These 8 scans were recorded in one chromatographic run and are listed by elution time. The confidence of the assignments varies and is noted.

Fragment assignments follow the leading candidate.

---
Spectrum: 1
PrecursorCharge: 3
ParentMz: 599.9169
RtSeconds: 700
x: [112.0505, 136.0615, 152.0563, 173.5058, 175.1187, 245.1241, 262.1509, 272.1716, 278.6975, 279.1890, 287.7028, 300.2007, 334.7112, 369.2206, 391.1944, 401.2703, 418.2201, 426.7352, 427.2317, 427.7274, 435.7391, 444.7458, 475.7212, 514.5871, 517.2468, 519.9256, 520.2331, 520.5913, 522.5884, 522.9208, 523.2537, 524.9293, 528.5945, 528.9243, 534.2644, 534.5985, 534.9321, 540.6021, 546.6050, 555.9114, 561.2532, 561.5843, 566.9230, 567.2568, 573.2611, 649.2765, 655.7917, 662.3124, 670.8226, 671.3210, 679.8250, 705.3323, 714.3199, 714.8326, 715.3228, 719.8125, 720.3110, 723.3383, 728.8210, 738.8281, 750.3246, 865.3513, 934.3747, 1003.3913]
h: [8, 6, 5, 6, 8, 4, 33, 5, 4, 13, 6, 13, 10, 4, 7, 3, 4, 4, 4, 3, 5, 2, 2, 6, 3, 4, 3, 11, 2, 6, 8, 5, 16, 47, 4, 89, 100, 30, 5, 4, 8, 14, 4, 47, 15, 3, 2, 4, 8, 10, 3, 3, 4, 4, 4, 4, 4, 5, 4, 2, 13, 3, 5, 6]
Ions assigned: 175.1187 y1 +R, 262.1509 y2 +S, 391.1944 y3 +E, 520.2331 y4 +E, 649.2765 y5 +E, 750.3246 y6 +T, 865.3513 y7 +D, 300.2007 b3^2 +(tmt)-GRR, 245.1241 y2-17, 934.3747 y8-98, 334.7112 b4-98^2, 475.7212 b6-98^2, 719.8125 b10-98^2, 567.2568 prec-98^3, 720.3110 b10-98^2 iso1
Putative IDs:
1) (tmt)-GRRS(ph)S(ph)DTEEESR [99%]
Formula: C60[13C]4H111N22[15N]O33P2; Taxon: Homo sapiens

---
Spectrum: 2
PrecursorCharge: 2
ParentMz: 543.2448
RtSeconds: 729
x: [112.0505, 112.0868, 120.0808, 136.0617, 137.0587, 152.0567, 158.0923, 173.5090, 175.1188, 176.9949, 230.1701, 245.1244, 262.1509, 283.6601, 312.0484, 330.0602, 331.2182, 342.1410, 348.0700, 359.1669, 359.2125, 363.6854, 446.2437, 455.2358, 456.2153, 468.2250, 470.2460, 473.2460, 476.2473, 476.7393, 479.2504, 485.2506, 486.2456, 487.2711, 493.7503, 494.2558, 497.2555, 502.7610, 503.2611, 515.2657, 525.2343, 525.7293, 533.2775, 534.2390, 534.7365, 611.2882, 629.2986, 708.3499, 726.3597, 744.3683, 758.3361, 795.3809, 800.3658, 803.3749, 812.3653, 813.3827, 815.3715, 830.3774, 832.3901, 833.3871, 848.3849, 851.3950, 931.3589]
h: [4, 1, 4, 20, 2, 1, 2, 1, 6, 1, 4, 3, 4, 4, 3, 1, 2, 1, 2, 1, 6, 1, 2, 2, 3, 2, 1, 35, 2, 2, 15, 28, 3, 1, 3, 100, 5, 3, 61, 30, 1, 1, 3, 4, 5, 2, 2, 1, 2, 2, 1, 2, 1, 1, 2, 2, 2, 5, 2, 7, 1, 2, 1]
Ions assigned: 175.1188 y1 +R, 262.1509 y2 +S, 473.2460 y4 +PN, 359.2125 b1 +(tmt)-E, 446.2437 b2 +S, 158.0923 y1-17, 245.1244 y2-17, 359.1669 y3-17, 455.2358 y4-18, 456.2153 y4-17, 629.2986 y6-98, 515.2657 b3-98, 726.3597 b5-98, 331.2182 a1, 494.2558 prec-98^2, 534.2390 prec-18^2, 534.7365 prec-17^2, 112.0868 R-17 immonium, 230.1701 tag ion
Putative IDs:
1) (tmt)-ESS(ph)PNSR [98%]
Formula: C37[13C]4H70N12[15N]O19P; Taxon: Homo sapiens

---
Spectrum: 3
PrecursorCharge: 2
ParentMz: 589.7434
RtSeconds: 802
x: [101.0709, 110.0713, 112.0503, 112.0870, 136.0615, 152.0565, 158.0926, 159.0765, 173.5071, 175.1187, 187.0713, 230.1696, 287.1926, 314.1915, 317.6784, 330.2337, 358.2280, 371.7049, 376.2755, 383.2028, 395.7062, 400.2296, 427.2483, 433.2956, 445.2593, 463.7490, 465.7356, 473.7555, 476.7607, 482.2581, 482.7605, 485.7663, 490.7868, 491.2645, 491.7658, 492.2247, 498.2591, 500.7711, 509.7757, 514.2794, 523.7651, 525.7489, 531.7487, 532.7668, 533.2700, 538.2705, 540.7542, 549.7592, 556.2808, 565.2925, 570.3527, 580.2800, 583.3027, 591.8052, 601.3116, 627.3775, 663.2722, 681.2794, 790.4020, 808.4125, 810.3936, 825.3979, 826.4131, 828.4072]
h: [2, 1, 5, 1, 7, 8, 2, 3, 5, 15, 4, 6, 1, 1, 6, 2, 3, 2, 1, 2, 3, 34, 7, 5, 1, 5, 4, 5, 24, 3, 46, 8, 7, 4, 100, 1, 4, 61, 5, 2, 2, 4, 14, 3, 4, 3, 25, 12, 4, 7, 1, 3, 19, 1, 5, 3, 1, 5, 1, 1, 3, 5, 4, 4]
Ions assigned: 175.1187 y1 +R, 400.2296 y3 +PQ, 287.1926 b1 +(tmt)-G, 358.2280 b2 +A, 158.0926 y1-17, 383.2028 y3-17, 556.2808 y5-98, 427.2483 b3-98, 514.2794 b4-98, 681.2794 b5-98, 330.2337 a2, 540.7542 prec-98^2, 101.0709 Q immonium, 112.0870 R-17 immonium, 230.1696 tag ion
Putative IDs:
1) (tmt)-GAS(ph)SS(ph)PQR [80%]
2) (tmt)-GASS(ph)S(ph)PQR [15%]
Taxon: Homo sapiens

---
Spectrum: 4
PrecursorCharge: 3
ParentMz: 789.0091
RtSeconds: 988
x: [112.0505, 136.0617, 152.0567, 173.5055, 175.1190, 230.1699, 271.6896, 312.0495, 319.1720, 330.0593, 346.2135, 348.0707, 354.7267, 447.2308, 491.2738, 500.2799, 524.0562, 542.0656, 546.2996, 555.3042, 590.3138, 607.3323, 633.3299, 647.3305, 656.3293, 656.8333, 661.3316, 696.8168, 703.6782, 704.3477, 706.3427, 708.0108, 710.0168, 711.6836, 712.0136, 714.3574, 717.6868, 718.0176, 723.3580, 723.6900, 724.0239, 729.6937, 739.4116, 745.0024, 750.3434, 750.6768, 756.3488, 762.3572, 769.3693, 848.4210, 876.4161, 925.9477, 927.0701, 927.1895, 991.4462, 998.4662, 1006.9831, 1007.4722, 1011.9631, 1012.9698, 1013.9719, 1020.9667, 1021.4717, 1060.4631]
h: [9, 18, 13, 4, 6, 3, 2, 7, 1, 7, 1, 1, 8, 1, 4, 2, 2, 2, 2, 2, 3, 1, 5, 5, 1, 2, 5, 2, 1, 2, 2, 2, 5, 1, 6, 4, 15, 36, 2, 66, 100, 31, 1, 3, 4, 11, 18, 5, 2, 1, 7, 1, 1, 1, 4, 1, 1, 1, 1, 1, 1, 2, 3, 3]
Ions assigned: 175.1190 y1 +R, 319.1720 y3 +SG, 447.2308 y4 +Q, 546.2996 y5 +V, 633.3299 y6 +S, 876.4161 y8 +NE, 991.4462 y9 +D, 271.6896 b2^2 +(tmt)-RR, 1060.4631 y10-98, 354.7267 b4-98^2, 491.2738 b7-98^2, 555.3042 b8-98^2, 756.3488 prec-98^3, 230.1699 tag ion
Putative IDs:
1) (tmt)-RRPS(ph)GSEQS(ph)DNESVQSGR [80%]
2) (tmt)-RRPSGS(ph)EQS(ph)DNESVQSGR [10%]
Taxon: Homo sapiens

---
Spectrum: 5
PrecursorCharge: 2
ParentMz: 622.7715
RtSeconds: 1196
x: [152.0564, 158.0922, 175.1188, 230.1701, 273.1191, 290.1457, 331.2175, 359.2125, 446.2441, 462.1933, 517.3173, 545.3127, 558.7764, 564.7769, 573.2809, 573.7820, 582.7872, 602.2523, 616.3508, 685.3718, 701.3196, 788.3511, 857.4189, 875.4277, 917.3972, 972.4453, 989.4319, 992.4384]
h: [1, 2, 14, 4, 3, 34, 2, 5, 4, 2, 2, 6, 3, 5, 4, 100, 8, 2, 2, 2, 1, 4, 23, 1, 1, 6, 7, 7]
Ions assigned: 175.1188 y1 +R, 290.1457 y2 +D, 462.1933 y4 +GD, 359.2125 b1 +(tmt)-E, 446.2441 b2 +S, 545.3127 b3 +V, 616.3508 b4 +A, 158.0922 y1-17, 273.1191 y2-17, 602.2523 y6-98, 701.3196 y7-98, 788.3511 y8-98, 685.3718 b5-98, 857.4189 b7-98, 972.4453 b8-98, 331.2175 a1, 517.3173 a3, 573.7820 prec-98^2, 230.1701 tag ion
Putative IDs:
1) (tmt)-ESVAS(ph)GDDR [99%]
Formula: C43[13C]4H79N13[15N]O23P; Taxon: Homo sapiens

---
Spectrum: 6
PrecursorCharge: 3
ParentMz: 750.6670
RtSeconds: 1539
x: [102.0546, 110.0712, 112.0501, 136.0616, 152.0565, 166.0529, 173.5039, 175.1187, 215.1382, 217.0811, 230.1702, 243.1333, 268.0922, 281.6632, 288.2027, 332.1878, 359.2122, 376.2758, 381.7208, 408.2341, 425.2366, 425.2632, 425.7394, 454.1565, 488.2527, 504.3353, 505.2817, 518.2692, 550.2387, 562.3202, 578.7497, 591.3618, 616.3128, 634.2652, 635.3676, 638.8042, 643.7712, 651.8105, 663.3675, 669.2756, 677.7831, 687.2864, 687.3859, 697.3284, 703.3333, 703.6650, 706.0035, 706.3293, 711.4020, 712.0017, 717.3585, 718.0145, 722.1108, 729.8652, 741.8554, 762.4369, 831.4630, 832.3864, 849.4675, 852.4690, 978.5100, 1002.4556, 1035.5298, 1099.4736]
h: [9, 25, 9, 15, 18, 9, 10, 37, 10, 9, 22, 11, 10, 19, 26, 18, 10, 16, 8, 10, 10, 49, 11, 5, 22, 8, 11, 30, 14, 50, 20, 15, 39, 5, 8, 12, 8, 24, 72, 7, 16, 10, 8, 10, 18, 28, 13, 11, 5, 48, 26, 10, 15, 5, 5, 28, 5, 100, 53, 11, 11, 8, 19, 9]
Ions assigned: 175.1187 y1 +R, 288.2027 y2 +I, 425.2632 y3 +H, 562.3202 y4 +H, 281.6632 y4^2, 663.3675 y5 +T, 332.1878 y5^2, 762.4369 y6 +V, 381.7208 y6^2, 849.4675 y7 +S, 425.2366 y7^2, 978.5100 y8 +E, 1035.5298 y9 +G, 518.2692 y9^2, 359.2122 b1 +(tmt)-E, 488.2527 b2 +E, 616.3128 b3 +Q, 717.3585 b4 +T, 832.3864 b5 +D, 408.2341 y3-17, 831.4630 y7-18, 1002.4556 b7-98, 217.0811 internal TD, 102.0546 E immonium, 110.0712 H immonium, 230.1702 tag ion
Putative IDs:
1) (tmt)-EEQTDTS(ph)DGESVTHHIR [65%]
2) (tmt)-EEQTDT(ph)SDGESVTHHIR [35%]
Taxon: Homo sapiens

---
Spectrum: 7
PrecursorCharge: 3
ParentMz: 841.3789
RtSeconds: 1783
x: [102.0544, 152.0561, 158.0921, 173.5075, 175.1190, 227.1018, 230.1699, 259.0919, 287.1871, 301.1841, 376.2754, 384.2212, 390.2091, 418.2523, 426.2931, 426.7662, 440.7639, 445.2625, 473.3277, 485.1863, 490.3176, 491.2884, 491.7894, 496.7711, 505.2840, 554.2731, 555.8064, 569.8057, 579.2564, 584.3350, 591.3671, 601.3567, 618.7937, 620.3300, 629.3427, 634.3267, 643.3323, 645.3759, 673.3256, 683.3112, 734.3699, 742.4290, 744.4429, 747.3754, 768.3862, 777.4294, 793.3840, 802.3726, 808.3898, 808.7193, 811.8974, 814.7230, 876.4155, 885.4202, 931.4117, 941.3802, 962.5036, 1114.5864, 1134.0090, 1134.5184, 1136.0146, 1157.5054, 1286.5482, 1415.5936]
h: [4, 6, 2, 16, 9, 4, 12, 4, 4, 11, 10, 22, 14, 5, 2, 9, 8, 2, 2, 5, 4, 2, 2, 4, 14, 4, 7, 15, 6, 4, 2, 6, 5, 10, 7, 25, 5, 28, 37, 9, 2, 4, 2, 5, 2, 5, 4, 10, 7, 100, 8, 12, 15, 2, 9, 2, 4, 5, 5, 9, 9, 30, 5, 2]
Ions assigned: 175.1190 y1 +R, 390.2091 y4 +GGT, 673.3256 y7 +PGE, 802.3726 y8 +E, 931.4117 y9 +E, 1157.5054 y11 +PE, 579.2564 y11^2, 1286.5482 y12 +E, 1415.5936 y13 +E, 445.2625 b2 +(tmt)-SQ, 601.3567 b3 +R, 301.1841 b3^2, 554.2731 b7^2, 618.7937 b8^2 +E, 683.3112 b9^2 +E, 158.0921 y1-17, 584.3350 b3-17, 384.2212 b5-98^2, 440.7639 b6-98^2, 505.2840 b7-98^2, 569.8057 b8-98^2, 634.3267 b9-98^2, 747.3754 b11-98^2, 811.8974 b12-98^2, 876.4155 b13-98^2, 808.7193 prec-98^3, 227.1018 internal EP, 259.0919 internal EE, 485.1863 internal EEEP, 102.0544 E immonium, 230.1699 tag ion
Putative IDs:
1) (tmt)-SQRPS(ph)LEEEPEEEPGEGGTR [99%]
Formula: C97[13C]4H162N28[15N]O44P; Taxon: Homo sapiens

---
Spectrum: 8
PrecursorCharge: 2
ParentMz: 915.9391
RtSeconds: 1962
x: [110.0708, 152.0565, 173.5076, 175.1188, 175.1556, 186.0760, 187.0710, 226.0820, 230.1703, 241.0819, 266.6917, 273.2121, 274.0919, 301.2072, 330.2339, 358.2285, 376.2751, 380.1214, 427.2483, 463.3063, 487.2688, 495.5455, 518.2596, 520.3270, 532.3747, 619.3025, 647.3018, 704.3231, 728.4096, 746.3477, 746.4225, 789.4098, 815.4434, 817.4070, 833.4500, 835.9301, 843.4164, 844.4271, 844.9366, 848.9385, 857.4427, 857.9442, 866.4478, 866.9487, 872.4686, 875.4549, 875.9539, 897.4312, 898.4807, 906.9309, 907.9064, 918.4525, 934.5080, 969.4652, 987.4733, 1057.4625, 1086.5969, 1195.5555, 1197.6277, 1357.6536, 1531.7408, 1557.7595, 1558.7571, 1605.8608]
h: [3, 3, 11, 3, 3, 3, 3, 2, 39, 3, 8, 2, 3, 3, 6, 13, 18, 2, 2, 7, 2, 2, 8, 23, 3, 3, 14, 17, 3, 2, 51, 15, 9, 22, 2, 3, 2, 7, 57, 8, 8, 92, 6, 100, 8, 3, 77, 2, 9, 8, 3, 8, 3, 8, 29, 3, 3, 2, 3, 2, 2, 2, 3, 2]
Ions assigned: 376.2751 y1 +K(tmt), 463.3063 y2 +S, 520.3270 y3 +G, 746.4225 y5 +PE, 358.2285 b1 +(tmt)-Q, 518.2596 b2 +C(cam), 647.3018 b3 +E, 704.3231 b4 +G, 817.4070 b5 +I, 918.4525 b6 +T, 728.4096 y5-18, 815.4434 y6-98, 1086.5969 y9-98, 987.4733 b7-98, 330.2339 a1, 619.3025 a3, 789.4098 a5, 866.9487 prec-98^2, 906.9309 prec-18^2, 187.0710 internal EG, 230.1703 tag ion
Putative IDs:
1) (tmt)-QC(cam)EGITS(ph)PEGSK(tmt) [98%]
Formula: C67[13C]8H126N17[15N]2O29PS; Taxon: Homo sapiens

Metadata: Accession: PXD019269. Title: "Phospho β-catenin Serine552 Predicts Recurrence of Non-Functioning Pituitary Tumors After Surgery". Organism(s): Homo sapiens. Sample conditions: material: pituitary tumour tissue; clinical group: non-functioning pituitary tumour; extract: TiO2 phosphopeptide enrichment; tmt channels: non-invasive/non-recurrent (126), invasive (127, 129), recurrent (130); fraction: bRPLC fraction 7. Proteins were cut into peptides with trypsin. Fragmentation: HCD; instrument: LTQ Orbitrap.